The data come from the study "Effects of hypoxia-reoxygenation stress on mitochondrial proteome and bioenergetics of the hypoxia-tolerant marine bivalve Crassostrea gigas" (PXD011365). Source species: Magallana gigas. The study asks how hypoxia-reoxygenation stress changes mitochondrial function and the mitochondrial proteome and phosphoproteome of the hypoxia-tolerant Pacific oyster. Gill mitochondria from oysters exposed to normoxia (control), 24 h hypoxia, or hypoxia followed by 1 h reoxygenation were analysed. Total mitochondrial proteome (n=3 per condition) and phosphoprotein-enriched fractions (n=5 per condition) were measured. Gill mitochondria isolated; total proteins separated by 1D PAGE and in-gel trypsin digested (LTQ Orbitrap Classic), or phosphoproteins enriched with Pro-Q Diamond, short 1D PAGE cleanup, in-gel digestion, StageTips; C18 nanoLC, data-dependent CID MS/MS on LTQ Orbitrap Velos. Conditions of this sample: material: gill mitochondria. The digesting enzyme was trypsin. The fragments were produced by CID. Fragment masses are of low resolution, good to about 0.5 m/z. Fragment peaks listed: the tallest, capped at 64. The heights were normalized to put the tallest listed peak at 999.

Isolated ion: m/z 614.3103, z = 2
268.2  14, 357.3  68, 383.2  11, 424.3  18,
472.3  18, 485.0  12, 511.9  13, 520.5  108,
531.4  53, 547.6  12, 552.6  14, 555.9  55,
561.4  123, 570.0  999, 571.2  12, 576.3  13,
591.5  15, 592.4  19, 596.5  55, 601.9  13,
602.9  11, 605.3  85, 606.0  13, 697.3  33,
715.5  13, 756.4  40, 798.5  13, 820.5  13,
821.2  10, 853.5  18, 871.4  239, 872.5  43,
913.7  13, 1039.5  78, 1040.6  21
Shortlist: {"RPYNPQDPAVA": "99%"}
Mods: none | Chemical formula: C54H82N16O17 | Monoisotopic mass: 1226.6044 Da | Bond coverage: 5 of 10 | Neutral mass: 1226.606 Da
Fragment ions: 357.3: y4, 697.3: y7, 531.4: b4, 756.4: b6, 871.4: b7, 1039.5: b9, 520.5: b9++, 570.0: b10++, 605.3: precursor-H2O++, 872.5: b7 13C, 1040.6: b9 13C